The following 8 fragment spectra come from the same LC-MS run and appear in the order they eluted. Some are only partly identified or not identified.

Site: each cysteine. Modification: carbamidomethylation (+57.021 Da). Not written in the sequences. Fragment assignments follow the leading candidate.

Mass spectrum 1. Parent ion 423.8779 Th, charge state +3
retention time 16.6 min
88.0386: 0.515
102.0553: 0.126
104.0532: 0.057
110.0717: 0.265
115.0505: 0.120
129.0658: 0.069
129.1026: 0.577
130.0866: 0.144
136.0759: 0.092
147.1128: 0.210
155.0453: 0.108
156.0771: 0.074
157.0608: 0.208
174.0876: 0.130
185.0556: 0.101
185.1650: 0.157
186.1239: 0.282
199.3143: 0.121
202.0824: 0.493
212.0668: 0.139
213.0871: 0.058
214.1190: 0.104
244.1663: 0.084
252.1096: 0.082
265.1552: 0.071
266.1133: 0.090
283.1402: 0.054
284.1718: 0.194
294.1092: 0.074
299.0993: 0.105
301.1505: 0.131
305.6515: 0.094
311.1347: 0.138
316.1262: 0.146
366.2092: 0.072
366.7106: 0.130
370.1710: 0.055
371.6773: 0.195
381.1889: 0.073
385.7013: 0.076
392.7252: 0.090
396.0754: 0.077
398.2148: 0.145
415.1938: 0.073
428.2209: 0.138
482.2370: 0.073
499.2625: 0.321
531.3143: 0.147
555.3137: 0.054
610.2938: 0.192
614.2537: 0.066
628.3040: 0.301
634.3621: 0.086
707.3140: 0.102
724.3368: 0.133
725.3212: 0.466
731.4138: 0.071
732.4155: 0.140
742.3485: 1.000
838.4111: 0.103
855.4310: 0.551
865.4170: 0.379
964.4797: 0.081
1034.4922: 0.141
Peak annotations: 102.06: immonium E | 110.07: immonium H | 129.10: y1-H2O | 130.09: y1-NH3 | 147.11: y1 | 174.09: a2 | 185.06: b2-NH3 | 186.12: internal-NV-CO | 202.08: b2 | 214.12: internal-NV | 252.11: internal-NH | 283.14: internal-SNV-H2O | 284.17: y2 | 299.10: b3-NH3 | 301.15: internal-SNV | 305.65: y5-H2O++ | 316.13: b3 | 371.68: y6++ | 381.19: y3-NH3 | 398.21: y3 | 415.19: b4 | 428.22: y7++ | 482.24: y4-NH3 | 499.26: y4 | 610.29: y5-H2O | 628.30: y5 | 724.34: y6-H2O | 725.32: y6-NH3 | 742.35: y6 | 838.41: y7-NH3 | 855.43: y7
Suggested sequence: NSNVINETNHK (99%)
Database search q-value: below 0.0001; Source protein: Protein HflC (hflC, A0AAE6M656)

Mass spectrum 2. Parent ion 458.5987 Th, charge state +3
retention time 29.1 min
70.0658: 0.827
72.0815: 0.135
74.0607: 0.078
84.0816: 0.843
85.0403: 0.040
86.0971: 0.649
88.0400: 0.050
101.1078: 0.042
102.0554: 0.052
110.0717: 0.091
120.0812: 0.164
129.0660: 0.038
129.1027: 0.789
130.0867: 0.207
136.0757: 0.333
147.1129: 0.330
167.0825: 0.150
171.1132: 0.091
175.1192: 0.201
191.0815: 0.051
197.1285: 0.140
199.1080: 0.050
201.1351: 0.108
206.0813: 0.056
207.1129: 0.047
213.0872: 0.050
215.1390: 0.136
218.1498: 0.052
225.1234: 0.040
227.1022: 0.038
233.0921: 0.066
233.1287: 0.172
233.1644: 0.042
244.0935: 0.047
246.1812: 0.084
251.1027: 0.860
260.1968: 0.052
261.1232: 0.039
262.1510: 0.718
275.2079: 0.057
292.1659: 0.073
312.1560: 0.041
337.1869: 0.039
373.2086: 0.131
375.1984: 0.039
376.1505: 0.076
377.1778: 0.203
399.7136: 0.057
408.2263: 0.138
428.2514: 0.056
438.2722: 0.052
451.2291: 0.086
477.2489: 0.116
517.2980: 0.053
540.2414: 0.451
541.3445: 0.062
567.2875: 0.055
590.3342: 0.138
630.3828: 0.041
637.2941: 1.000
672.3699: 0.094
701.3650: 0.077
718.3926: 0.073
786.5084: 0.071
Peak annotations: 70.07: immonium P | 74.06: y1++ | 84.08: immonium K-NH3 | 86.10: immonium L/I | 88.04: immonium D | 101.11: a1 | 102.06: immonium E | 120.08: immonium F | 129.10: y1-H2O | 130.09: y1-NH3 | 147.11: y1 | 244.09: internal-DAG | 373.21: y3
Suggested sequence: KFLQDAGLKPEK (60%)
Further peaks fit a co-eluting peptide: DYPYDSR [z=2] - 175.12: y1 | 262.15: y2 | 376.15: b3 | 377.18: y3 | 540.24: y4 | 637.29: y5

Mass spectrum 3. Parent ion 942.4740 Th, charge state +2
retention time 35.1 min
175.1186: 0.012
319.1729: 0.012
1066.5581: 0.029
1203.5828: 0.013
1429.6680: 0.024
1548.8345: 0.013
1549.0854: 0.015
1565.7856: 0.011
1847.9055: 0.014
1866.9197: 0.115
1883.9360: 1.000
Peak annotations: 175.12: y1 | 319.17: y3 | 1066.56: b11 | 1203.58: y12 | 1429.67: y14 | 1565.79: b15 | 1883.94: parent
Suggested sequence: RGQLPEGSAVAPICEGSR (90%)
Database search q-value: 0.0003; Source protein: DNA repair protein RadA (radA, A0A0B7GSC9)

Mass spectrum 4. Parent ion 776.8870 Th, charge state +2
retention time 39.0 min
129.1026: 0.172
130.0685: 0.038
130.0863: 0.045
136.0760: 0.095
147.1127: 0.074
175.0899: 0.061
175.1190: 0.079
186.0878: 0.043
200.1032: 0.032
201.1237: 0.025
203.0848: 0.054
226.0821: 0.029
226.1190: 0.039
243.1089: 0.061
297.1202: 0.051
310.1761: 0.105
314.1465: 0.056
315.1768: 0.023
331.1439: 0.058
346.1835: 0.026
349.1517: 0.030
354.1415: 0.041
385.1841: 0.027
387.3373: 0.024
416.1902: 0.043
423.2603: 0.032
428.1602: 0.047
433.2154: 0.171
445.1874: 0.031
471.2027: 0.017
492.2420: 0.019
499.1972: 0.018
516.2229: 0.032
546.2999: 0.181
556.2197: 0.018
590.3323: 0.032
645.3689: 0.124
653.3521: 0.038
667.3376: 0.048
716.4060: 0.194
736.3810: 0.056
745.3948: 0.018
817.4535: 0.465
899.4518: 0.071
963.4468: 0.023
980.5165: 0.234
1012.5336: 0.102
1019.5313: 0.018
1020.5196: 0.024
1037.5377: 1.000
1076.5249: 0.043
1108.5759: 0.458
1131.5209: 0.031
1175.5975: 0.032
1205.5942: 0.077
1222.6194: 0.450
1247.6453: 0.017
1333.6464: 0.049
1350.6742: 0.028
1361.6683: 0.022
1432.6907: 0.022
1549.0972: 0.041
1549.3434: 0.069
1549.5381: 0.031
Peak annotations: 129.10: y1-H2O | 130.09: y1-NH3 | 136.08: immonium Y | 147.11: y1 | 226.12: b2-NH3 | 310.18: y2 | 423.26: y3 | 492.24: b8-H2O++ | 590.33: b5 | 653.35: y5 | 899.45: y7-CH4SO | 963.45: y7 | 1012.53: y8-CH4SO | 1076.52: y8 | 1175.60: y9-CH4SO
Suggested sequence: KNAYLYM(+15.99)TEIYK (90%)
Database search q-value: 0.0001; Source protein: Uncharacterized protein (FUT82_06465, A0A0B7GV07)

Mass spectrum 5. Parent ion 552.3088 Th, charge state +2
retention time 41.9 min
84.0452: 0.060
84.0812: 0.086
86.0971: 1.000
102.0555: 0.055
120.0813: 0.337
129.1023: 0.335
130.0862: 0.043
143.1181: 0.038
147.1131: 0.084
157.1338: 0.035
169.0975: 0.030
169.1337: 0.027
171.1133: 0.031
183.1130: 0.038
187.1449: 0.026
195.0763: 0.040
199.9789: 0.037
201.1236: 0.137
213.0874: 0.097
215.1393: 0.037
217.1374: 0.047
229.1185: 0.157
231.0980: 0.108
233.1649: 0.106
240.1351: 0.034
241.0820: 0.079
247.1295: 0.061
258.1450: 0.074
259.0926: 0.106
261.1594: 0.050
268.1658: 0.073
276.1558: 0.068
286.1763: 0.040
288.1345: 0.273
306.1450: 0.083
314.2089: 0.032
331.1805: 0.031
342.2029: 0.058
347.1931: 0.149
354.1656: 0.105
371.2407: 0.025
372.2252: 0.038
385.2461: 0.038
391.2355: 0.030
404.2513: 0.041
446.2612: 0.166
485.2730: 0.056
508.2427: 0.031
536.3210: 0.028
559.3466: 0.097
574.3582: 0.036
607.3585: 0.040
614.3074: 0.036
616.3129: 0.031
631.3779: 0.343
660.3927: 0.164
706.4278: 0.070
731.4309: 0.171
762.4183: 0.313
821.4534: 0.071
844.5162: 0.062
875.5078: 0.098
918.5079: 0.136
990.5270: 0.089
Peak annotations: 84.05: immonium E-H2O | 84.08: immonium K-NH3 | 86.10: immonium L/I | 102.06: immonium E | 129.10: y1-H2O | 130.09: y1-NH3 | 147.11: y1 | 201.12: a2 | 229.12: b2 | 258.15: y2-H2O | 276.16: y2 | 314.21: a3 | 342.20: b3 | 404.25: y3 | 574.36: y5 | 631.38: y6 | 762.42: y7 | 875.51: y8 | 990.53: y9
Suggested sequence: LDIMGGLKEK (99%)
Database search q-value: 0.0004; Source protein: Cytoplasmic filament protein A (cfpA, Q9RR47)
Further peaks fit a co-eluting peptide: EELATIVAEK [z=2] - 259.09: b2 | 347.19: y3 | 446.26: y4 | 559.35: y5 | 660.39: y6 | 731.43: y7 | 844.52: y8

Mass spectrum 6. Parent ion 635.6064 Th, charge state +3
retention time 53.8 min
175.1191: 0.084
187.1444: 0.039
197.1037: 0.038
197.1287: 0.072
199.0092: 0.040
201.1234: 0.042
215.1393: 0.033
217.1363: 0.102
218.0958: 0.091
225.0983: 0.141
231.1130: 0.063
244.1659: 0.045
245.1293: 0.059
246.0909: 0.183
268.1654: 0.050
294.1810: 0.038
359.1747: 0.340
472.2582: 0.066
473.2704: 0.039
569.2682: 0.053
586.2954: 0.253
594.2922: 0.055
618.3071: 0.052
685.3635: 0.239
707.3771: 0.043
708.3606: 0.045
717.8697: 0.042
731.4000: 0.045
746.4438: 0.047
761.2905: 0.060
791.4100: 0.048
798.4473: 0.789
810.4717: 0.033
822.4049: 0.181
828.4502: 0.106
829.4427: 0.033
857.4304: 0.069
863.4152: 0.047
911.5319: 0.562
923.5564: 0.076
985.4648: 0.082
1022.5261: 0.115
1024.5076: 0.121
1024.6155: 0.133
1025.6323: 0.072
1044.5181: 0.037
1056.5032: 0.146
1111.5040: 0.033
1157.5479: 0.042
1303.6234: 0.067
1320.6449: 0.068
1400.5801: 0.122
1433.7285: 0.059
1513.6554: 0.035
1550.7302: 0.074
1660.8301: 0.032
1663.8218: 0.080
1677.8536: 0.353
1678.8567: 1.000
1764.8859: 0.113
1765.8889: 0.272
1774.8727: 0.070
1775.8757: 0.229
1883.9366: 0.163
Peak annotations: 294.18: y2 | 708.36: y6 | 1111.50: y9 | 1400.58: y11 | 1513.66: y12
Suggested sequence: EFDLCEDCKDGIEFK (90%)
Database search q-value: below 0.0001; Source protein: Uncharacterized protein (FUT82_16430, A0A0B7GTY8)
Further peaks fit a co-eluting peptide: NMLIIVPNAER [z=2] - 175.12: y1 | 246.09: b2 | 359.17: b3 | 472.26: b4 | 586.30: y5 | 685.36: y6 | 798.45: y7 | 911.53: y8 | 1024.62: y9

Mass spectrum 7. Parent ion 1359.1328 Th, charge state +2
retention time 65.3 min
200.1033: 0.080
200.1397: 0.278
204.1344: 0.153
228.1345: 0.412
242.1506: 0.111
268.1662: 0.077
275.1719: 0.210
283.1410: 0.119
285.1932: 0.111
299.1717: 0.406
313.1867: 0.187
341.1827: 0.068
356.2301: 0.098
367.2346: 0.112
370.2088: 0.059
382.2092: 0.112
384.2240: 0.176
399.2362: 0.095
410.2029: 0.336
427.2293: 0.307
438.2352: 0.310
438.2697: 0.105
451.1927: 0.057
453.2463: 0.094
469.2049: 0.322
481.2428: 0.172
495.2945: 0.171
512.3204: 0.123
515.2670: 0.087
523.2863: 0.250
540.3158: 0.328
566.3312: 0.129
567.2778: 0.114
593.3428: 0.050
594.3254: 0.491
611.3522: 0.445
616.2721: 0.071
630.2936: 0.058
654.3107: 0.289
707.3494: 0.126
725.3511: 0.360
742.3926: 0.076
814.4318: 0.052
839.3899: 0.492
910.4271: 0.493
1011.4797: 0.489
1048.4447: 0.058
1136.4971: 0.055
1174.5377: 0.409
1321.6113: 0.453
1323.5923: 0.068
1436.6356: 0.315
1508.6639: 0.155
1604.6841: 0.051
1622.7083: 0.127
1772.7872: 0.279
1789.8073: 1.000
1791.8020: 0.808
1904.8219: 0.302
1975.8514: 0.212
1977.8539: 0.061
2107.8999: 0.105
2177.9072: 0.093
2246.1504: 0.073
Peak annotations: 200.10: internal-AAG | 200.14: a2 | 204.13: y2 | 228.13: b2 | 242.15: internal-AGL | 275.17: y3 | 283.14: internal-PAN | 299.17: b3 | 313.19: internal-IAAG | 370.21: b4 | 399.24: a5 | 410.20: b5-NH3 | 427.23: b5 | 438.24: y4 | 469.20: internal-PANAD | 512.32: a6 | 523.29: b6-NH3 | 540.32: b6 | 567.28: y5 | 593.34: b7-H2O | 594.33: b7-NH3 | 611.35: b7 | 616.27: internal-PANADF | 654.31: y6 | 725.35: y7 | 742.39: b8 | 839.39: y8 | 910.43: y9 | 1011.48: y10 | 1174.54: y11 | 1321.61: y12 | 1436.64: y13 | 1604.68: y15-NH3 | 1772.79: y17-NH3 | 1789.81: y17 | 1904.82: y18
Suggested sequence: NIAAGLAMADPANADFYTANASEYAGK (99%)
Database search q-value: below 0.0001; Source protein: ABC transporter substrate-binding protein (FUT82_09415, A0A0B7GXI0)

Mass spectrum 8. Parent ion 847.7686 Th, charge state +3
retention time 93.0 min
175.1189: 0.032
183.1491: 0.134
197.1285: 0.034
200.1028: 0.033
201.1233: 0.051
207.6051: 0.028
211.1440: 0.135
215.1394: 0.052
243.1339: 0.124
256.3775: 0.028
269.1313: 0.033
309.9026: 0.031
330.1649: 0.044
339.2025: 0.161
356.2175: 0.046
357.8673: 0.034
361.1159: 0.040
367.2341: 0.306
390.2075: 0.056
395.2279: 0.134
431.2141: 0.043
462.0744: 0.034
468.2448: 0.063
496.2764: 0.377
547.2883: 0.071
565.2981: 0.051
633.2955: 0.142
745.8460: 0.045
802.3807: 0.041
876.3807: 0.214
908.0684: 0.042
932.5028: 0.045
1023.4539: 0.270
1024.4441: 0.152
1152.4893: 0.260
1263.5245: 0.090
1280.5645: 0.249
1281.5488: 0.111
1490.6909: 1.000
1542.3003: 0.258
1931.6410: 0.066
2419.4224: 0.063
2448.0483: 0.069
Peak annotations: 175.12: y1 | 183.15: internal-LP-CO | 197.13: a2 | 201.12: internal-SL | 211.14: internal-LP | 215.14: internal-IT | 243.13: internal-LE | 330.16: internal-SLE | 339.20: internal-PIQ | 356.22: internal-LEL | 367.23: a4 | 390.21: y3 | 395.23: b4 | 431.21: internal-TSLE | 468.24: internal-PIQE | 496.28: b5 | 565.30: b6-H2O | 633.30: y5 | 745.85: y12++ | 802.38: y13++ | 876.38: y7 | 1023.45: y8 | 1152.49: y9 | 1263.52: y10-NH3 | 1280.56: y10 | 1490.69: y12
Suggested sequence: (-17.03)-QLGITSLELLPIQEFNENENTR (99%)
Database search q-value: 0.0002; Source protein: Glycogen debranching protein GlgX (glgX, A0A0B7GWI8)

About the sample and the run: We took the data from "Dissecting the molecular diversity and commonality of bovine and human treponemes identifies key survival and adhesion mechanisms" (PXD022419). Recorded for this sample: organism: Treponema phagedenis; material: cell pellet. The protease here was trypsin. MS instrument: Q Exactive.